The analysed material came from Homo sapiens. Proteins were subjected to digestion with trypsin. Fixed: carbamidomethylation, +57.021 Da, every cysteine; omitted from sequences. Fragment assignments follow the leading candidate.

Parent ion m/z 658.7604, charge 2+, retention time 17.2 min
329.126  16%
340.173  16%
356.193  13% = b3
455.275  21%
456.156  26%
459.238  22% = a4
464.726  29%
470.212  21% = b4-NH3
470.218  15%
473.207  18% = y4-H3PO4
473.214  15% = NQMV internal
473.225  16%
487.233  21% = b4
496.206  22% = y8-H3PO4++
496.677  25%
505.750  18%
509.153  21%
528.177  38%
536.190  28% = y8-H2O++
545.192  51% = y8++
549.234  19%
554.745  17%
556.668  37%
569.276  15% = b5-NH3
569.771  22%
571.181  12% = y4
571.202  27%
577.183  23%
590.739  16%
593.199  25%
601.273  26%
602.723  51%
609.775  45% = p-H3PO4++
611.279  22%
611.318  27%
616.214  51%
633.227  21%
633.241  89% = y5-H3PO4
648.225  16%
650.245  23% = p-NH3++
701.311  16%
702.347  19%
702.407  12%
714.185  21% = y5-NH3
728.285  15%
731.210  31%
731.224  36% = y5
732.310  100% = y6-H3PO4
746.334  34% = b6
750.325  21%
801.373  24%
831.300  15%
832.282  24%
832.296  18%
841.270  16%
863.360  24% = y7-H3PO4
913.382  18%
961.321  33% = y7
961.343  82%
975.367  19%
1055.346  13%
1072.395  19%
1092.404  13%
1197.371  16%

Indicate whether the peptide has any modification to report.
Yes, namely phosphorylation on S8.

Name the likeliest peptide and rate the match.
INQMVCNS(+79.97)DR
Chance of being right: 99%

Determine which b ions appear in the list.
b3, b4 and b6.